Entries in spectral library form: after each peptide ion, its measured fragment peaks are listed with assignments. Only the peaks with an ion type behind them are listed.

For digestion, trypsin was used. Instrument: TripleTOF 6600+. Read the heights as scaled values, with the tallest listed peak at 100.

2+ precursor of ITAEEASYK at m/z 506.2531
{187.14, 29} [a2+];{197.13, 4} [b2-H2O+];{215.14, 33} [b2+];{268.17, 4} [b3-H2O+];{286.17, 1} [b3+];{310.17, 2} [y2+];{397.21, 3} [y3+];{415.22, 2} [b4+];{468.24, 4} [y4+];{597.29, 10} [y5+]
{726.33, 17} [y6+];{779.36, 2} [y7-H2O+];{797.37, 100} [y7+];{880.40, 5} [y8-H2O+];{898.41, 53} [y8+];{1011.50, 36} [prec+]
Certainty: high